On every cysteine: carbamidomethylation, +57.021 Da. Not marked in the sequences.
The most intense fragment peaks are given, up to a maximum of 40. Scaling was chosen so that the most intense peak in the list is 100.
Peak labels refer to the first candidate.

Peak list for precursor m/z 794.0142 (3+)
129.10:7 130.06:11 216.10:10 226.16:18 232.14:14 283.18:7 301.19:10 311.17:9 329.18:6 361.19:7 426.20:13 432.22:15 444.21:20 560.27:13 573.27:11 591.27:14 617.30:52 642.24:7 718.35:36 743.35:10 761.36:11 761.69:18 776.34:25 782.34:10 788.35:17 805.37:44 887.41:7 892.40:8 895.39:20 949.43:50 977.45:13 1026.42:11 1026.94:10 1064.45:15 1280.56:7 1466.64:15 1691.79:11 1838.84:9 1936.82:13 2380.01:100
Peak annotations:
  232.14 y2 +GR
  361.19 y3 +E
  432.22 y4 +A
  560.27 y5 +Q
  617.30 y6 +G
  718.35 y7 +T
  805.37 y8 +S
  892.40 y9 +S
  949.43 y10 +G
  1064.45 y11 +D
  895.39 y16^2+
  1936.82 y17 +F
  1026.42 y18^2+ +D
  216.10 b3 +AGS
  329.18 b4 +L
  444.21 b5 +D
  591.27 b6 +F
  1280.56 y13-H3PO4
  1466.64 y14-H3PO4
  1691.79 y16-H3PO4
  1838.84 y17-H3PO4
  977.45 y18-H3PO4^2+
  311.17 b4-H2O
  426.20 b5-H2O
  573.27 b6-H2O
  761.36 precursor-H3PO4^3+
  788.35 precursor-NH3^3+
  2380.01 precursor
Assignment: AGSLDFPKWS(+79.97)FDGSSTGQAEGR
Probability correct: 0.99
Theoretical neutral mass: 2379.0169 Da
Observed mass: 2379.021 Da
Order not shown by the fragments: A1-S3, P7-F11, G21-R22

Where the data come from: The sample: organism: Physcomitrella patens. Digested with trypsin. The mass spectrometer used for acquisition was TripleTOF 5600.